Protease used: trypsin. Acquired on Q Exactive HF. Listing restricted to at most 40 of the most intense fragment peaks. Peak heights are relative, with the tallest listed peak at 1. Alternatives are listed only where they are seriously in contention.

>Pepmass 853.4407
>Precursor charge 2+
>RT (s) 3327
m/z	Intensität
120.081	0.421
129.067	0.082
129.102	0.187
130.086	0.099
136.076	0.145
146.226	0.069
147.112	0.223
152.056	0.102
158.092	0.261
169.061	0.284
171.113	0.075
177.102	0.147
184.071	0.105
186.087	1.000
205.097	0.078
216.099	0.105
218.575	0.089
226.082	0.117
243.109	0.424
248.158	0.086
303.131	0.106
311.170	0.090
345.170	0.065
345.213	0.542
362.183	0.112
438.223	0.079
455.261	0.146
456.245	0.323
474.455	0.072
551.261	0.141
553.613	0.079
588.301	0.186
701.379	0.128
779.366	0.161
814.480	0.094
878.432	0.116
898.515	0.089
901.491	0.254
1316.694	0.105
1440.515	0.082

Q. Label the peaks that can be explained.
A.
147.112,y1
248.158,y2
345.213,y3
588.301,y5
701.379,y6
814.480,y7
901.491,y8
1316.694,y12
186.087,b2
243.109,b3
129.102,y1-H2O
130.086,y1-NH3
455.261,y4-H2O
456.245,y4-NH3
169.061,b2-NH3
226.082,b3-NH3
158.092,a2
129.067,int. AG
177.102,int. GF-CO
205.097,int. GF
216.099,int. SQ
303.131,int. SSQ
120.081,immonium F

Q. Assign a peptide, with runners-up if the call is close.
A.
* NAGFSSQLSLLDQPTK (confidence 99%)

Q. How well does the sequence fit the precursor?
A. The mass error is -0.8 ppm, as the calculated m/z is 853.4414.

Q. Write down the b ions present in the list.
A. b2 and b3.